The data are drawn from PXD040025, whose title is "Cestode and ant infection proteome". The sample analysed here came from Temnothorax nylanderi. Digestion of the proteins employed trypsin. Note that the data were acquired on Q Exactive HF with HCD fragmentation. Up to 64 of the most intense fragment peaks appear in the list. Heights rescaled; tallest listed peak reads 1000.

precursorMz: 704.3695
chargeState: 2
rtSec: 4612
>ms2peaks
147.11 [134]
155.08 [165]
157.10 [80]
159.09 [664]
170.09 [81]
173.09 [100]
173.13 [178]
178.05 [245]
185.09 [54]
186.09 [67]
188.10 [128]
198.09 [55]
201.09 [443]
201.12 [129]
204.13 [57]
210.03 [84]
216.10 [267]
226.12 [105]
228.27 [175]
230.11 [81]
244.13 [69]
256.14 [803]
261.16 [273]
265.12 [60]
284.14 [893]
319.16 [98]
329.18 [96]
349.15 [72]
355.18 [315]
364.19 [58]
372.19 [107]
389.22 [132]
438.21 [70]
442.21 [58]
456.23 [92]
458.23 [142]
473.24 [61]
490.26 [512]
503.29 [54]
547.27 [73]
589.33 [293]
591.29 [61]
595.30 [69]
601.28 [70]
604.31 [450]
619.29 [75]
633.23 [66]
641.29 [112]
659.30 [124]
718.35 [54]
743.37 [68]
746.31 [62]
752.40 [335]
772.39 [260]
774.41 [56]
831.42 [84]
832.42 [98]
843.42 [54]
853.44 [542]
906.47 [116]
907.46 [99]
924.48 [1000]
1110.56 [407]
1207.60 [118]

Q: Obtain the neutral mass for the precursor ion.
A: Taking the proton mass 1.00728 off the m/z and then multiplying by 2 gives 1406.724 Da.

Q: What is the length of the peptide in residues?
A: Residues: 12.

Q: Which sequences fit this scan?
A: LSPWATYVTQNK 0.99

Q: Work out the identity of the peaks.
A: 147.11 is y1; 261.16 is y2; 389.22 is y3; 490.26 is y4; 589.33 is y5; 752.40 is y6; 853.44 is y7; 924.48 is y8; 1110.56 is y9; 1207.60 is y10; 604.31 is y10 2+; 201.12 is b2; 244.13 is y2-NH3; 372.19 is y3-NH3; 473.24 is y4-NH3; 906.47 is y8-H2O; 907.46 is y8-NH3; 547.27 is y9-NH3 2+; 595.30 is y10-H2O 2+; 173.13 is a2; 155.08 is int. AT-H2O; 157.10 is int. SP-CO; 173.09 is int. AT; 185.09 is int. SP; 230.11 is int. TQ; 256.14 is int. PW-CO; 265.12 is int. TY; 284.14 is int. PW; 329.18 is int. VTQ; 355.18 is int. PWA; 442.21 is int. SPWA; 456.23 is int. PWAT; 619.29 is int. PWATY; 718.35 is int. PWATYV; 159.09 is immonium W